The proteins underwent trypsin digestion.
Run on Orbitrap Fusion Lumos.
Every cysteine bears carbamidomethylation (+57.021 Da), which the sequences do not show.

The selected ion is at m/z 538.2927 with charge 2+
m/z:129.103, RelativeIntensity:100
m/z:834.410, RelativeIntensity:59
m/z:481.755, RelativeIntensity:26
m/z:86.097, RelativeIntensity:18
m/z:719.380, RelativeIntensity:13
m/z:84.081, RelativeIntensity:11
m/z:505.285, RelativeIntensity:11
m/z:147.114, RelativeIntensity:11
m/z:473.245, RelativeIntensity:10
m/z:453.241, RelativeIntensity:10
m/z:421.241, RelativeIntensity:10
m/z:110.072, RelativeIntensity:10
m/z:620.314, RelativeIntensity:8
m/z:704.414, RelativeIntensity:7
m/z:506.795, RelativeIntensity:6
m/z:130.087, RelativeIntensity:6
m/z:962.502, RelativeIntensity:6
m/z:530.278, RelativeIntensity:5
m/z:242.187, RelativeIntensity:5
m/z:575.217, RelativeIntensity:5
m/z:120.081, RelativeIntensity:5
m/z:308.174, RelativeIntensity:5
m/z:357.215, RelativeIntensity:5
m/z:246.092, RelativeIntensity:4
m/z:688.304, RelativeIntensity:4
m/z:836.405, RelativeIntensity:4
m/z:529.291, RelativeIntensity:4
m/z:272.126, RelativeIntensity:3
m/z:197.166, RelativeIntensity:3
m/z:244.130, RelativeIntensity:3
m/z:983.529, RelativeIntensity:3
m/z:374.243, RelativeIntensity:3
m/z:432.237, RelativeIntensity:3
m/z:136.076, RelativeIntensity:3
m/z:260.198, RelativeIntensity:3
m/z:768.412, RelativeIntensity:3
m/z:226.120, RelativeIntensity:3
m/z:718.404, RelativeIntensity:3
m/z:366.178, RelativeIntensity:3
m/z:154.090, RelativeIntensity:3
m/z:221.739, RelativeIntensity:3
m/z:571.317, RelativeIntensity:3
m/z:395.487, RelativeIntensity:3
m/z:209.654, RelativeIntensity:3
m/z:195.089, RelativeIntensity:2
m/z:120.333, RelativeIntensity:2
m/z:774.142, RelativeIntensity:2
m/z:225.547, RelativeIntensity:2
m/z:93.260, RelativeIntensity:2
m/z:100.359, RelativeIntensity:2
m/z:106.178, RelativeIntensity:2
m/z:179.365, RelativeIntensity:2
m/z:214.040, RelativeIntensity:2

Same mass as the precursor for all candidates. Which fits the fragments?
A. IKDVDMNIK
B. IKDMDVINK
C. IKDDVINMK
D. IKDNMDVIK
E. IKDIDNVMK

IKDVDMNIK, listed as A. Matching b and y ions: 12 for A, 8 for B, 9 for C, 8 for D and 7 for E.

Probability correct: 99%
Annotated peaks:
immonium K-NH3: 84.081
immonium L/I: 86.097
y1-H2O: 129.103
y1-NH3: 130.087
y1: 147.114
b2: 242.187
KD internal: 244.130
MN internal: 246.092
y2: 260.198
b3: 357.215
y3: 374.243
y8-NH3²⁺: 473.245
y8²⁺: 481.755
y4: 505.285
parent-H2O²⁺: 529.291
b5: 571.317
y5: 620.314
y6: 719.380
y7: 834.410
y8: 962.502